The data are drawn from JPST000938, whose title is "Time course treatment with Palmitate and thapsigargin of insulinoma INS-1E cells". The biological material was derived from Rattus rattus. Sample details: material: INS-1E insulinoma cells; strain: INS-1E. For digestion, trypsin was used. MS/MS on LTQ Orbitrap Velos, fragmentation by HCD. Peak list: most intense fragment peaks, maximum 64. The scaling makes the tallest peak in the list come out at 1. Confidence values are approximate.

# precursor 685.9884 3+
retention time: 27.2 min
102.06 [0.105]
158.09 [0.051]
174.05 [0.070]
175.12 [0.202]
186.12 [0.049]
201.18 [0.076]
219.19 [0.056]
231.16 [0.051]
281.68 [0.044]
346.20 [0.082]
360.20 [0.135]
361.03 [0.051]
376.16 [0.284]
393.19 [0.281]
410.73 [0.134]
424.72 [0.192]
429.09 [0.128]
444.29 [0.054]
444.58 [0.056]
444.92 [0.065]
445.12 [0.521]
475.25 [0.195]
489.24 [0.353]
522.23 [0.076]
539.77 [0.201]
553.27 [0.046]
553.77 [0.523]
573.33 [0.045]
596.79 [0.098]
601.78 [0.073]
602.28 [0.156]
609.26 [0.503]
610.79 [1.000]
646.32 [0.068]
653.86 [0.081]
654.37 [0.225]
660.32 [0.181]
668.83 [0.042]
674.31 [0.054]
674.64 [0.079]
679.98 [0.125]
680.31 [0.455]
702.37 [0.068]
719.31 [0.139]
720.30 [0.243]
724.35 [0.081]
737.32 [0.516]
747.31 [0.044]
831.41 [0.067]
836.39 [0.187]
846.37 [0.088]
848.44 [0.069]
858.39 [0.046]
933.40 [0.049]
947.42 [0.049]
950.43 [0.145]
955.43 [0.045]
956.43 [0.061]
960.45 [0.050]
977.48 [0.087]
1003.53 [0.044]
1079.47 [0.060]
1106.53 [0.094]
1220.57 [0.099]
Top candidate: (itraq8)-REEEEENVQSEW(diox)R (fairly confident)
PTMs: an iTRAQ 8-plex tag on the N-terminus and dioxidation on W12
Formula: C77[13C]7H130N25[15N]O34
Monoisotopic mass: 2054.9448 Da
Error: -0.7 ppm
Intensity explained: 70%
Bonds covered: 11 of 12
Source protein: Supervillin (Svil, A0A8I6GFU3)
Residues: 1908-1920
Fragment annotation: y1 at 175.12; y2 at 393.19; y3 at 522.23; y4 at 609.26; y5 at 737.32; y6 at 836.39; y7 at 950.43; y8 at 1079.47; b1^2 at 231.16; b3^2 at 360.20; b4 at 848.44; b4^2 at 424.72; b5 at 977.48; b5^2 at 489.24; b6 at 1106.53; b6^2 at 553.77; b7 at 1220.57; b7^2 at 610.79; b8^2 at 660.32; b9^2 at 724.35; y1-NH3 at 158.09; y2-NH3 at 376.16; y5-H2O at 719.31; y5-NH3 at 720.30; y7-NH3 at 933.40; b2-NH3 at 573.33; b3-NH3 at 702.37; b4-NH3 at 831.41; b5-NH3 at 960.45; b7-H2O^2 at 601.78; b7-NH3^2 at 602.28; precursor-H2O^3 at 679.98; precursor-NH3^3 at 680.31; imm. E at 102.06